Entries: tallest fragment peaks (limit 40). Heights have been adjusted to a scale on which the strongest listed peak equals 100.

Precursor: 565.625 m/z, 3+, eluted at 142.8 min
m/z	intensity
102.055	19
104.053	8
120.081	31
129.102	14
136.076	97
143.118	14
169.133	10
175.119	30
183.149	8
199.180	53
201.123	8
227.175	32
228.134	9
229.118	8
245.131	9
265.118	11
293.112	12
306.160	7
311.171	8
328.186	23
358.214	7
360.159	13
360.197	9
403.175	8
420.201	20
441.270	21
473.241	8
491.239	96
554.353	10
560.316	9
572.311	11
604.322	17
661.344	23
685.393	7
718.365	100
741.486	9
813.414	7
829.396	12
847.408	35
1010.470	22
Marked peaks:
ion	m/z
y1 +R	175.119
y2 +M	306.160
y3 +N	420.201
y4 +A	491.239
y5 +I	604.322
y6 +G	661.344
y7 +G	718.365
y8 +E	847.408
y9 +Y	1010.470
b2 +LI	227.175
b4 +VD	441.270
b5 +L	554.353
b6 +M	685.393
y3-17	403.175
y8-18	829.396
a2	199.180
internal DL-28	201.123
internal GGI	228.134
internal DL	229.118
internal LM	245.131
internal YE-28	265.118
internal YE	293.112
internal IVD	328.186
internal DLM	360.159
imm E	102.055
imm M	104.053
imm Y	136.076
Proposed sequence: LIVDLMYEGGIANMR
Reliability: confident, 99%
Theoretical neutral mass: 1693.8531 Da | Backbone bonds with an ion: 12 of 14 | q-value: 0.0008 | Residues the ladder does not order: V3-D4

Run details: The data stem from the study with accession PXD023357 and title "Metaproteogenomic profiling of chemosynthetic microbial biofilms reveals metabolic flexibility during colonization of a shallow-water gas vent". Recorded for this sample: organism: microbial mat metagenome (Epsilon- and Gammaproteobacteria); material: filamentous microbial biofilm; setting: shallow-water marine gas vent, about 3 m depth; extract: total protein, Laemmli buffer and urea, in-gel trypsin digest; method: label-free nanoLC-MS/MS, C18, Q Exactive HF, data-dependent acquisition. Proteolysis was carried out with trypsin.